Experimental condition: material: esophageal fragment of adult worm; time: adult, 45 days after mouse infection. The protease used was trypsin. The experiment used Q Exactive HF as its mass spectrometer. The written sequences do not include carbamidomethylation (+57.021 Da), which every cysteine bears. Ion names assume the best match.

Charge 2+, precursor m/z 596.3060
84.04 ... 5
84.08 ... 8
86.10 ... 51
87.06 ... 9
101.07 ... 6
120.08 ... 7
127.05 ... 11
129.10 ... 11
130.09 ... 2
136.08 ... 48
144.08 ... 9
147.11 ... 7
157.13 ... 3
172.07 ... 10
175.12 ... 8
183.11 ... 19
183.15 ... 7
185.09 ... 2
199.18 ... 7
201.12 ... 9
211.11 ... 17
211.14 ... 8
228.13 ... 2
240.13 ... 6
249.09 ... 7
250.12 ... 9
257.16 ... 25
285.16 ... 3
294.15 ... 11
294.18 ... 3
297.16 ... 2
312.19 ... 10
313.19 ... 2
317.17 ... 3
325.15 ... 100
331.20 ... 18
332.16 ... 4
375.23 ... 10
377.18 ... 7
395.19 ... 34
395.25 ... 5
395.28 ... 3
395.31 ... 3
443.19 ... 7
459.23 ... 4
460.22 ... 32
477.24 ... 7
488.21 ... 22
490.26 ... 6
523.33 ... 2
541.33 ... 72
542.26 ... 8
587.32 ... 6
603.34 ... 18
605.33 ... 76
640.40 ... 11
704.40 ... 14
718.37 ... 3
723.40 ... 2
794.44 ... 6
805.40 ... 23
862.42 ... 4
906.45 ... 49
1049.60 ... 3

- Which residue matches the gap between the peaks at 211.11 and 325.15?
  Peak-to-peak difference 114.04; matches asparagine (N), residue mass 114.04.

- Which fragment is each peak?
  147.11 = y1; 294.15 = y2; 395.19 = y3; 605.33 = y5; 704.40 = y6; 211.11 = b2; 325.15 = b3; 488.21 = b4; 129.10 = y1-H2O; 130.09 = y1-NH3; 331.20 = y3-CH4SO; 377.18 = y3-H2O; 490.26 = y4-H2O; 541.33 = y5-CH4SO; 587.32 = y5-H2O; 640.40 = y6-CH4SO; 84.04 = a1; 183.11 = a2; 297.16 = a3; 460.22 = a4; 183.15 = int. PI-CO; 211.14 = int. PI; 249.09 = int. TM[+15.9949]; 294.18 = int. PIT-H2O; 312.19 = int. PIT; 459.23 = int. PITM[+15.9949]; 84.08 = K-NH3 immonium; 86.10 = L/I immonium; 87.06 = N immonium; 101.07 = Q immonium; 136.08 = Y immonium

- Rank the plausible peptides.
  [-17.0265]-QVNYVPITM[+15.9949]K
How sure: high, 99%

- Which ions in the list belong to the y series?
  y1, y2, y3, y5 and y6.

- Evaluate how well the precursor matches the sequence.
  The deviation from the calculated m/z of 596.3075 is -2.6 ppm.

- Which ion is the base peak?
  The peak at m/z 325.15 comes from b3, that is, the first 3 residues (QVN), charge 1+.

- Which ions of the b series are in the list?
  b2, b3 and b4.